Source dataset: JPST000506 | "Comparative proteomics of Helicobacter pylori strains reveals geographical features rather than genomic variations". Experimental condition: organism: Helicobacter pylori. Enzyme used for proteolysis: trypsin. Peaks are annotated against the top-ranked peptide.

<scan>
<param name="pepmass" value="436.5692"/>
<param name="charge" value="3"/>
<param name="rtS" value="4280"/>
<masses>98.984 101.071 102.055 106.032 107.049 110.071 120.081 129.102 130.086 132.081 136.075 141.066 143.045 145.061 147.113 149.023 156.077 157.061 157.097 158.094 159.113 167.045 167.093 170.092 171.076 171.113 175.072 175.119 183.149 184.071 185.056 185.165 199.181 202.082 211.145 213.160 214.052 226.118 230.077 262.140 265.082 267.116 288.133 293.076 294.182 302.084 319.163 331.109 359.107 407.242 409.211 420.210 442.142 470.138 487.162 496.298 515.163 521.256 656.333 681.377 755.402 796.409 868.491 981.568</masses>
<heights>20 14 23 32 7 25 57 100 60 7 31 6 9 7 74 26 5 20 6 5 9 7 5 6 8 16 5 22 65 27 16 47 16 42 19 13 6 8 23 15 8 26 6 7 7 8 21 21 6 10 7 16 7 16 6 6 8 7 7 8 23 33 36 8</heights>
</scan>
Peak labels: Imm-H (110.071), y1-H2O (129.102), y1-NH3 (130.086), y1 (147.113), y2²⁺ (167.093), a2 (202.082), b2 (230.077), y3 (420.210), y5 (656.333), y6 (755.402), y7 (868.491), y8 (981.568)
Sequence: NDPIIVHVSE(+57.02)K (likely) / NDPIIVH(+57.02)VSEK (long shot)
These differ only in where the modification sits.
From protein: Small ribosomal subunit protein bS1 (rpsA, P56008)
Position in protein: 80-90
Species: Helicobacter pylori
Observed mass: 1306.686 Da